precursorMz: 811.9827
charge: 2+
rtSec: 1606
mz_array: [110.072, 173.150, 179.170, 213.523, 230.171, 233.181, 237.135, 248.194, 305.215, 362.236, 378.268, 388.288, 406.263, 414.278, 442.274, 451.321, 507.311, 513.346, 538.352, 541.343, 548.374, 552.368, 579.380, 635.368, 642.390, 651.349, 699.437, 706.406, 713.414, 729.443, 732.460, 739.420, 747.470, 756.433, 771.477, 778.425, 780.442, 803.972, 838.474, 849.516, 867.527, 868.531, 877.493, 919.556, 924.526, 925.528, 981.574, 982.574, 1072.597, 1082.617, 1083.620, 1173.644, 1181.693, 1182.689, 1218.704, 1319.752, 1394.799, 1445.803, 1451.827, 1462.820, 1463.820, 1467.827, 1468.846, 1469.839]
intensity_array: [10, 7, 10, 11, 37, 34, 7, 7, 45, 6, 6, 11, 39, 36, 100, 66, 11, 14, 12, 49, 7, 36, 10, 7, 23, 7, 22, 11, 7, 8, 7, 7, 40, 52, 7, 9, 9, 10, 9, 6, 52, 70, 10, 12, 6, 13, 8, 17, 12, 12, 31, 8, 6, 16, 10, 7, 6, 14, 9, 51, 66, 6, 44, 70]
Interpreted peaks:
110.072	H immonium
305.215	intact tag
414.278	a1
442.274	b1
451.321	y1
513.346	a2
541.343	b2
552.368	y2
642.390	b3
699.437	y3
756.433	b4
849.516	y5-H2O
867.527	y5
924.526	b6
981.574	y6
1082.617	y7
1181.693	y8
Putative peptide: (+304.21)-HVTNPAFTK(+304.21) 99%
PTMs: a TMTpro tag on the N-terminus and a TMTpro tag on K9
Chemical formula: C62[13C]14H121N15[15N]4O19
Calculated monoisotopic mass: 1621.9437 Da
Error: +4.4 ppm
From protein: SWI/SNF complex subunit SMARCC1 (SMARCC1, Q92922)
Position in protein: 95-103
Organism: Homo sapiens
Precursor neutral mass: 1621.951 Da
Order not shown by the fragments: P5-A6

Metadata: organism=Homo sapiens. Sample details: material: cells; health: childhood B cell precursor acute lymphoblastic leukemia; extract: soluble protein after heat treatment; fraction: 57. The digest was prepared with trypsin. Which instrument and fragmentation? Q Exactive HF and HCD.